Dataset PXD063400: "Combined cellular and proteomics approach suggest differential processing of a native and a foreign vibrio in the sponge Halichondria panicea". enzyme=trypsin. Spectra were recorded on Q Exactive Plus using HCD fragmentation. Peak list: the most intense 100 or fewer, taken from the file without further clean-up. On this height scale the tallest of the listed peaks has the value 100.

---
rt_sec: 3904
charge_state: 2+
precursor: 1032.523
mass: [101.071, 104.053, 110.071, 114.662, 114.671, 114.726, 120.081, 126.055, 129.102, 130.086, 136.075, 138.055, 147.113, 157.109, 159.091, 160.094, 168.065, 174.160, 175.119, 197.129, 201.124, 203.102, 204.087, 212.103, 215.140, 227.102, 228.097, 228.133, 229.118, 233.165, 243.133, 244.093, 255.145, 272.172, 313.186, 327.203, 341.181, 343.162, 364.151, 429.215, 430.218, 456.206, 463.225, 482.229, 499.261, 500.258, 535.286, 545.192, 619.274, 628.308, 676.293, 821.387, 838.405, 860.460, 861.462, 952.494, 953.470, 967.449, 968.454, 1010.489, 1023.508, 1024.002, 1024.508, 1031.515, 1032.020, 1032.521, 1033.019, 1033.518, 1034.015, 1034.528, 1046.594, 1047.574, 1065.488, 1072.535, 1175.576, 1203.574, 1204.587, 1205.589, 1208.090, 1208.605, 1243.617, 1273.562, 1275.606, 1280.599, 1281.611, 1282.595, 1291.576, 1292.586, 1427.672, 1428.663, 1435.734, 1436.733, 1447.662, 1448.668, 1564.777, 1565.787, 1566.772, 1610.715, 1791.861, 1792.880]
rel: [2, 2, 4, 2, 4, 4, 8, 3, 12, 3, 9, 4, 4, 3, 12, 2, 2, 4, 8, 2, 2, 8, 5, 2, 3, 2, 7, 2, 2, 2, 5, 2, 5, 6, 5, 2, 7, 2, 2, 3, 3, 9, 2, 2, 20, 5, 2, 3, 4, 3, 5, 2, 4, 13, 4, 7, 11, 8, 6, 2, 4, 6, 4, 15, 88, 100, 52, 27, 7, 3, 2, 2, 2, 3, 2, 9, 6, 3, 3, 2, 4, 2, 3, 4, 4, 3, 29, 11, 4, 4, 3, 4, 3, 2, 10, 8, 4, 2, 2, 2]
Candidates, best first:
1) RVAGDEWLFEGPGTYIPR isolated at M+1 - leaning, 75%
Ions assigned: 120.081 is immonium F | 136.075 is immonium Y | 157.109 is y1-H2O | 159.091 is immonium W | 160.094 is immonium W iso1 | 175.119 is y1 | 212.103 is int GPG | 228.133 is int VAG | 244.093 is int AGD | 255.145 is y2-NH3 | 272.172 is y2 | 343.162 is int VAGD | 429.215 is int EWL | 482.229 is b5-NH3 | 499.261 is b5 | 628.308 is b6 | 860.460 is y8 | 861.462 is y8 iso1 | 1023.508 is p-NH3++ | 1024.002 is p-NH3++ iso1 | 1024.508 is p-NH3++ iso2 | 1032.020 is p++ | 1032.521 is p++ iso1 | 1033.019 is p++ iso2 | 1033.518 is p++ iso3 | 1175.576 is a10 | 1203.574 is b10 | 1204.587 is b10 iso1 | 1205.589 is b10 iso2 | 1435.734 is y12 | 1436.733 is y12 iso1 | 1564.777 is y13 | 1565.787 is y13 iso1 | 1791.861 is b16 | 1792.880 is b16 iso1